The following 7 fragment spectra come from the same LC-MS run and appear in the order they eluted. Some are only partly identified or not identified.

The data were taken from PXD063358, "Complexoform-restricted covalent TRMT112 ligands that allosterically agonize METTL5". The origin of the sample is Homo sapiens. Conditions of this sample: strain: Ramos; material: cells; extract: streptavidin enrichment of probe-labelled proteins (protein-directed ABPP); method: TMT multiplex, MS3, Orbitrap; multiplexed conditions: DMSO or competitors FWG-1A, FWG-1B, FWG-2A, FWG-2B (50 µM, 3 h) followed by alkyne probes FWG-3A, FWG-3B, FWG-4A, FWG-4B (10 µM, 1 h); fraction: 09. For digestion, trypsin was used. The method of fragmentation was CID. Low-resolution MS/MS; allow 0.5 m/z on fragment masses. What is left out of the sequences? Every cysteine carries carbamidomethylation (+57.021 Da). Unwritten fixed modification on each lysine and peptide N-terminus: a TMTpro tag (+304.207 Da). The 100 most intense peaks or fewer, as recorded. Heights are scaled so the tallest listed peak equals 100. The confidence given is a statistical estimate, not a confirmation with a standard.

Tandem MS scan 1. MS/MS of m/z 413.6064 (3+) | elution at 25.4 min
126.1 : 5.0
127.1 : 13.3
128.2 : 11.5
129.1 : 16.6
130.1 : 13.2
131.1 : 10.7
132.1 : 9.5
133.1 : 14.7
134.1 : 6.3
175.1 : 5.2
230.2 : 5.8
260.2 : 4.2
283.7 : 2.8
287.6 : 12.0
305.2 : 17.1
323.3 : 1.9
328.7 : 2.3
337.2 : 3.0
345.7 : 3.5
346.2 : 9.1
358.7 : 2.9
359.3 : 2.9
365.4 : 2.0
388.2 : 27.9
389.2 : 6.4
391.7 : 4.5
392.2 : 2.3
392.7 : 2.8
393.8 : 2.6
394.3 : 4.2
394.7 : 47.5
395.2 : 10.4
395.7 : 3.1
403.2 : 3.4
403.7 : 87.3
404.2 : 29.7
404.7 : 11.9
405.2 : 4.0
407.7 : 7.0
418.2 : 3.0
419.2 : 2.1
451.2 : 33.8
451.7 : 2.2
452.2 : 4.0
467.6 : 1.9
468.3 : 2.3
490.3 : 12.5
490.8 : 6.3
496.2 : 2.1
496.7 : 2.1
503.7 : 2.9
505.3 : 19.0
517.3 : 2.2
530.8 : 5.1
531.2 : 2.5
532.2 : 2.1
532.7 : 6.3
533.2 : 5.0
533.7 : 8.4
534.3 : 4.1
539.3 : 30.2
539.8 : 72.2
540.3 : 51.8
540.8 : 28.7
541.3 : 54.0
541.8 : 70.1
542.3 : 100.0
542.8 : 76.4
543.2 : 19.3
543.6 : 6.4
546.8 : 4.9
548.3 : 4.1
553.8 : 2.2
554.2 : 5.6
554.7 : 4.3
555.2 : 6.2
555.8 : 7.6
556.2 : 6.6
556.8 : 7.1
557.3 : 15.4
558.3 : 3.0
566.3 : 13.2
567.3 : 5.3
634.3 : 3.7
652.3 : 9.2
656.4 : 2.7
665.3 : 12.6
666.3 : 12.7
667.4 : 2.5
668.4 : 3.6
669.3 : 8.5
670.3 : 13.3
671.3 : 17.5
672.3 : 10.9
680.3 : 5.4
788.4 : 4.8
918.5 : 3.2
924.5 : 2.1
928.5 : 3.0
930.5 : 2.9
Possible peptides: no peptide assigned

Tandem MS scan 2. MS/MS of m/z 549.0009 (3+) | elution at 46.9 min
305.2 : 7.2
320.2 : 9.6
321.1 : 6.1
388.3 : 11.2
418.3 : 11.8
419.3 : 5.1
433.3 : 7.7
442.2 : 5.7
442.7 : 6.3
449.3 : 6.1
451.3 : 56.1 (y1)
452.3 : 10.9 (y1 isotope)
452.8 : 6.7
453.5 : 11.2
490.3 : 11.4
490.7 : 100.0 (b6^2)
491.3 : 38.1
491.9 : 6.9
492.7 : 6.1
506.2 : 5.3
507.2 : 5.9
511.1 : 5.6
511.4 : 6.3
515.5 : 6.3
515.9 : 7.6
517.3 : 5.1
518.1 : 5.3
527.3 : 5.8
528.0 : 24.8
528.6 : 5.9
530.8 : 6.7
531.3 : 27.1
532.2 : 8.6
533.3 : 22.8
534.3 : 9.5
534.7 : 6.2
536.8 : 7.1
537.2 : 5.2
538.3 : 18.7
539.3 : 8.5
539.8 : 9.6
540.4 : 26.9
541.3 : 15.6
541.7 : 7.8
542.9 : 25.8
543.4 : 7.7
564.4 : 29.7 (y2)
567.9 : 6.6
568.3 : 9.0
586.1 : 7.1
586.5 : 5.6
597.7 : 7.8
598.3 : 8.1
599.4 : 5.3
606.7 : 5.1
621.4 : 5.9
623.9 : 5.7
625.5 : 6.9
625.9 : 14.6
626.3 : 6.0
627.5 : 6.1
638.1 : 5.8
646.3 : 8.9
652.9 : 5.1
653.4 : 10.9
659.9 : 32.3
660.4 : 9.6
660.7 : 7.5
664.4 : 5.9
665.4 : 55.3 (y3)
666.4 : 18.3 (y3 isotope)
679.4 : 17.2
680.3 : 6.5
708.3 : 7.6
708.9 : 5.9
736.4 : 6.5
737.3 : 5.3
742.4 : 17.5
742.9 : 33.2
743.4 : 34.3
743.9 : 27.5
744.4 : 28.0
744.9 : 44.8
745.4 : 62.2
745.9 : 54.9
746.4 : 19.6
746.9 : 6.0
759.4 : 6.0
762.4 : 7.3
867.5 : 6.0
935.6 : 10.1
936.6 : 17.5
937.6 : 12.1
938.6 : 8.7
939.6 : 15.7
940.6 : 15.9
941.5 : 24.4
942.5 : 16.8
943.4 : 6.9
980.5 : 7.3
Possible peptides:
1. RVSFADTIK (confidence 40%)

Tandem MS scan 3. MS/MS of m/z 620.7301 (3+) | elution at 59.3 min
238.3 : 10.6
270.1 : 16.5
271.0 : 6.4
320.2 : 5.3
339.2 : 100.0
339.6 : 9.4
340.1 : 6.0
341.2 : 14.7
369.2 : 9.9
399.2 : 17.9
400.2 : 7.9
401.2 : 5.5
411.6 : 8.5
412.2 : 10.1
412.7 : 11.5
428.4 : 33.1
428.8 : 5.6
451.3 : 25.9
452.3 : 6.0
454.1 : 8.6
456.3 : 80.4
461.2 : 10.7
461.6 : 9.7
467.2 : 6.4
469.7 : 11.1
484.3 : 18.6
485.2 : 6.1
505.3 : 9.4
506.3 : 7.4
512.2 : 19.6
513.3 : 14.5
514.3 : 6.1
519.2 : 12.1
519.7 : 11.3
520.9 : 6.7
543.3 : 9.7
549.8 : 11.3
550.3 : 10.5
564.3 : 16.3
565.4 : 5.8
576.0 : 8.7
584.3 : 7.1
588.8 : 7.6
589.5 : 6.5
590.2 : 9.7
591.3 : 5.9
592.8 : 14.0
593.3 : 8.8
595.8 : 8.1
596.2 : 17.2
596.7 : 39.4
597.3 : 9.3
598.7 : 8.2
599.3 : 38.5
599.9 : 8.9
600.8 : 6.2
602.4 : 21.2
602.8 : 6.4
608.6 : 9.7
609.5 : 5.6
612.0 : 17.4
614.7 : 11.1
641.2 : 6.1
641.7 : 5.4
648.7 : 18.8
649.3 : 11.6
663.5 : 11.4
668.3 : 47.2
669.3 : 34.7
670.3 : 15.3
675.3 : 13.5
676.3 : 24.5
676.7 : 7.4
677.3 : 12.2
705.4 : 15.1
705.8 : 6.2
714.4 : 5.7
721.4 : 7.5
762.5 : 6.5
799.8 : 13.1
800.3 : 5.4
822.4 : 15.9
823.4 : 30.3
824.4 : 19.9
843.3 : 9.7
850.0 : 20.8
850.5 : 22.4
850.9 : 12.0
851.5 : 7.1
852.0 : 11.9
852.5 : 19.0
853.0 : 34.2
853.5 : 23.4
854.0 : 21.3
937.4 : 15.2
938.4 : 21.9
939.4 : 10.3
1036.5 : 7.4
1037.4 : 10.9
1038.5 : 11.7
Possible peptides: not identified

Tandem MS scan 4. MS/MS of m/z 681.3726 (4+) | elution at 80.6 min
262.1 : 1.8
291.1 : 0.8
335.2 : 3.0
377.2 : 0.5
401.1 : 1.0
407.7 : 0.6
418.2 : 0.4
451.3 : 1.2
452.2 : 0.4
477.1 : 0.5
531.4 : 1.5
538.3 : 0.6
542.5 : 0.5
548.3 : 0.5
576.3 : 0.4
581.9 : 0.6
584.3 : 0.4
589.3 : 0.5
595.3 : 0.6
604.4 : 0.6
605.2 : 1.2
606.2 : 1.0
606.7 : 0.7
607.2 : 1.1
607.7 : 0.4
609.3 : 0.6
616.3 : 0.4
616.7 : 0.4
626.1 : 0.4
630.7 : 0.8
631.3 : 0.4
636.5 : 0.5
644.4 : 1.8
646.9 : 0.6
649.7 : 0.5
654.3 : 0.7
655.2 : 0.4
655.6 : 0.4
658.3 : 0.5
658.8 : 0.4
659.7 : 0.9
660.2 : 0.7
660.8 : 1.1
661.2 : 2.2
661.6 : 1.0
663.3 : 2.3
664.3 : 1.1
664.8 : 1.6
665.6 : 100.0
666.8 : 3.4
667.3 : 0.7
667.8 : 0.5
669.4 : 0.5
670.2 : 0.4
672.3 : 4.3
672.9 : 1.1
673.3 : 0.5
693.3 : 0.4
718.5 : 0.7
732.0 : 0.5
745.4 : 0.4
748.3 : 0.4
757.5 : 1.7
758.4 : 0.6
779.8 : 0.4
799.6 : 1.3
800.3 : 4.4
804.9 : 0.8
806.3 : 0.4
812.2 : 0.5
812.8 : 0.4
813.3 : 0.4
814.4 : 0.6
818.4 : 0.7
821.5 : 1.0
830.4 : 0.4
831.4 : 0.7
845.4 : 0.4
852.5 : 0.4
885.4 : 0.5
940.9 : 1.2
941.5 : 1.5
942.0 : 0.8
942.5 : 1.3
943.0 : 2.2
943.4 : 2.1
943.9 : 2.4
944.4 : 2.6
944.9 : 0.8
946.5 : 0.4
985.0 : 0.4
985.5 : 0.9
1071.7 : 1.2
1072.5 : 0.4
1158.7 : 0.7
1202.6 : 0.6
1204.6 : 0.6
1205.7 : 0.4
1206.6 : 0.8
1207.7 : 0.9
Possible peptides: no peptide assigned

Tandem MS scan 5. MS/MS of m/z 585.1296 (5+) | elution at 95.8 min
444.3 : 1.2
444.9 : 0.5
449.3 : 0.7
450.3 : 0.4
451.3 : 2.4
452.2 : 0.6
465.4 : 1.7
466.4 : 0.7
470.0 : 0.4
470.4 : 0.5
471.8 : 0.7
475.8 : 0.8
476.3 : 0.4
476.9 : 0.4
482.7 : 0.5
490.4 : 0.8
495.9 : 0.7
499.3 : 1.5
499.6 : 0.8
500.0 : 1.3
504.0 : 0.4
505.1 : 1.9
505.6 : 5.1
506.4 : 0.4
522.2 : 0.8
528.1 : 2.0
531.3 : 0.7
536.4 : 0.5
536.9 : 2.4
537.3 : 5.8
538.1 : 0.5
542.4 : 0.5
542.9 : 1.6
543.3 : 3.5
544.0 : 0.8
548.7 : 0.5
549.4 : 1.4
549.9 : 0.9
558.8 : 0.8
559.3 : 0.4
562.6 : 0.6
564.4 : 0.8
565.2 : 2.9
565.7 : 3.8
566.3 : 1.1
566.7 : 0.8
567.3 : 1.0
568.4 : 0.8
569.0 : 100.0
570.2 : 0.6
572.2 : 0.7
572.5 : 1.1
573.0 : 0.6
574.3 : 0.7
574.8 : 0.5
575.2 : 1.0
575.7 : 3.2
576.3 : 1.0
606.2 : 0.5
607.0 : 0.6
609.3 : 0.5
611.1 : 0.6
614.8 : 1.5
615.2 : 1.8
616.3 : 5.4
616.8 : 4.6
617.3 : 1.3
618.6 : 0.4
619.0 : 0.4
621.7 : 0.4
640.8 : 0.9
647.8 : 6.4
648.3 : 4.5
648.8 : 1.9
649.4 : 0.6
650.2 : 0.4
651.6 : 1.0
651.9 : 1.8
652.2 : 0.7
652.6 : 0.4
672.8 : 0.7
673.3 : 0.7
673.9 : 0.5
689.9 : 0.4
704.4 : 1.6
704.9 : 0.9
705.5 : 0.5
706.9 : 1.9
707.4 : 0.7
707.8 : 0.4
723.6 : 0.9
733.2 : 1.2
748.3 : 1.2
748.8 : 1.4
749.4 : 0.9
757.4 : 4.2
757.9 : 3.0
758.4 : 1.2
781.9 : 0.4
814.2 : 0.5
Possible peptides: unknown

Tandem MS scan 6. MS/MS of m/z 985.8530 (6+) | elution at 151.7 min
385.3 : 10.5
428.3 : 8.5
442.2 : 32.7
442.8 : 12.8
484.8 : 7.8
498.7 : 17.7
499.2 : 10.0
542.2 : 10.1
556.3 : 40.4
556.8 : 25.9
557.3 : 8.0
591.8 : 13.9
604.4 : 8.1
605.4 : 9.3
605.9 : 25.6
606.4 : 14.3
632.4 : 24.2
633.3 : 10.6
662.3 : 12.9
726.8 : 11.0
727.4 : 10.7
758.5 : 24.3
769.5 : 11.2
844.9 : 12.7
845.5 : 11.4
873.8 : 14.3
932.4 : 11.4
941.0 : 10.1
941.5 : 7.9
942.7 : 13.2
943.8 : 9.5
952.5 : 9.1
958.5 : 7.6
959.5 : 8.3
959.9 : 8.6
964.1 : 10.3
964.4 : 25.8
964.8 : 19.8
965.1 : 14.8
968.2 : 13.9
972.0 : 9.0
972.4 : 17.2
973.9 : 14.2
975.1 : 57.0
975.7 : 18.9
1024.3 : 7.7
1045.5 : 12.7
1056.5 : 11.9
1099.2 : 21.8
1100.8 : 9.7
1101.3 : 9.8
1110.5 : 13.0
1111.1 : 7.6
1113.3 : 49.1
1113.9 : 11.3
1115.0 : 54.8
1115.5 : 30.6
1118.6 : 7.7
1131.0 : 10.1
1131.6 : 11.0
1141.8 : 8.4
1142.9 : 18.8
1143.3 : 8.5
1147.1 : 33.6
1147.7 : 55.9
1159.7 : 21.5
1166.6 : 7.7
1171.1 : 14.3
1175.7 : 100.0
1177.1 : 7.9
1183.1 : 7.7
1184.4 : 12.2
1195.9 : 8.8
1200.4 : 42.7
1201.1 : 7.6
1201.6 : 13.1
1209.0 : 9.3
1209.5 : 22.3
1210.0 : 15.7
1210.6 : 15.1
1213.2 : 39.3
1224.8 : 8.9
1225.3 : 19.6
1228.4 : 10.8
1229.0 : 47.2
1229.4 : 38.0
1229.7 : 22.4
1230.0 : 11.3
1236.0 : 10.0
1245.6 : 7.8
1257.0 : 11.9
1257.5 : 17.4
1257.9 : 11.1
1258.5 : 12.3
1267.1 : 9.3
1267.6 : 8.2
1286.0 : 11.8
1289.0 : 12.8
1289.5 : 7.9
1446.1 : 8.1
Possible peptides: unknown

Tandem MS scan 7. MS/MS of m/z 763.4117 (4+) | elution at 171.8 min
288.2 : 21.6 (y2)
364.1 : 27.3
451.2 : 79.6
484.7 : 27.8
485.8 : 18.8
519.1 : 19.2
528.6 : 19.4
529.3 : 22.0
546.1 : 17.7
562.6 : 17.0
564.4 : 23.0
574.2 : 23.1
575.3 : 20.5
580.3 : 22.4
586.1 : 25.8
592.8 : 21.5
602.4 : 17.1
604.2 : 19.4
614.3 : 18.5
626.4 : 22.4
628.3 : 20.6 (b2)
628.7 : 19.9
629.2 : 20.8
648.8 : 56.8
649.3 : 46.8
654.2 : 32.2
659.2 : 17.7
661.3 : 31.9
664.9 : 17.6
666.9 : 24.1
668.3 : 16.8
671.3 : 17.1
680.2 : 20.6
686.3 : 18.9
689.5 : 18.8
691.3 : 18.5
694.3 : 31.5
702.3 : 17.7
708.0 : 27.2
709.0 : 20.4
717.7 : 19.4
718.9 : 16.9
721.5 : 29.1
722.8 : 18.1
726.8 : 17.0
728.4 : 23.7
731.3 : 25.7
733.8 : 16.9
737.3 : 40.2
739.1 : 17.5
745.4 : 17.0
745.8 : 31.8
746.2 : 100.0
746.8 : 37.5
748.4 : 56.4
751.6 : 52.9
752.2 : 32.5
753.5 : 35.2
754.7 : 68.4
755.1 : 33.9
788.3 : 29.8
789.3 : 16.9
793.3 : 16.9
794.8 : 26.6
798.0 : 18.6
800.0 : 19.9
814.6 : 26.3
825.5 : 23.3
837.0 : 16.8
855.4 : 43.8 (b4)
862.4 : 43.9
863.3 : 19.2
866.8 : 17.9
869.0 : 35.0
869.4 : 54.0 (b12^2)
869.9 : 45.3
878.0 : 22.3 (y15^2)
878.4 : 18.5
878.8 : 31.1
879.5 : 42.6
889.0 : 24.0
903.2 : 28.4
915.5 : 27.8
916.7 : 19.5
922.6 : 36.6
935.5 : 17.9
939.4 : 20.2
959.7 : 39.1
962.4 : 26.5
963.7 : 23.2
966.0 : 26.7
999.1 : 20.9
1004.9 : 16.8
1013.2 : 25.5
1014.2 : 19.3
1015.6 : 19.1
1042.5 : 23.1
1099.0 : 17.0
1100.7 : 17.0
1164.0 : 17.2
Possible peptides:
1. YCVQLSQIQAQISALEEQLQQIR (confidence 35%)